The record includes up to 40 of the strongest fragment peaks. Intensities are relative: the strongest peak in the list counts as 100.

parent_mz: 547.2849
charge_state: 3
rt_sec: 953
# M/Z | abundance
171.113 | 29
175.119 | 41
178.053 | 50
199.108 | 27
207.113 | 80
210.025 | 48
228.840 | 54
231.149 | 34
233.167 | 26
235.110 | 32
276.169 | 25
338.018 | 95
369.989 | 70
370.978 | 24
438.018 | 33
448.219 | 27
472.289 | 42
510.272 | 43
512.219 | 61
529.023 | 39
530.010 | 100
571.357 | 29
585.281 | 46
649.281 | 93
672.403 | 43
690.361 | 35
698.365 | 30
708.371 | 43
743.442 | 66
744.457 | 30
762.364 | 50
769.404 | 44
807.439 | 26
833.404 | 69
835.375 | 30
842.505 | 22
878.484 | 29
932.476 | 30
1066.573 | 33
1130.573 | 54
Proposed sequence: KFSFPTVALHSMM(+15.99)K
ID confidence: 50%
Other contenders: KFSFPTVALHSM(+15.99)MK - 45%
Positional isomers that this scan does not fully resolve.
Source protein: Probable ATP-dependent RNA helicase DDX49 (DDX49, Q9Y6V7)
Residues: 270-283
Taxon: Homo sapiens
Ion assignments (best match): 512.219 is y4, 649.281 is y5, 762.364 is y6, 833.404 is y7, 932.476 is y8, 1130.573 is y10, 276.169 is b2, 510.272 is b4, 708.371 is b6, 807.439 is b7, 878.484 is b8, 585.281 is y5-CH4SO, 698.365 is y6-CH4SO, 769.404 is y7-CH4SO, 1066.573 is y10-CH4SO, 690.361 is b6-H2O

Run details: Species: Homo sapiens. The study looks for proteins that bind the RNA helicase DDX49 in a cell model of fatty liver disease. Human hepatocyte HHL5 cells overexpressing Flag-tagged DDX49 were treated with oleic and palmitic acid for 24 hours, and DDX49 complexes were pulled down with anti-Flag beads and identified by LC-MS/MS. Proteins were proteolysed with trypsin. The measurements used Orbitrap Exploris 480 as the mass spectrometer and HCD for fragmentation.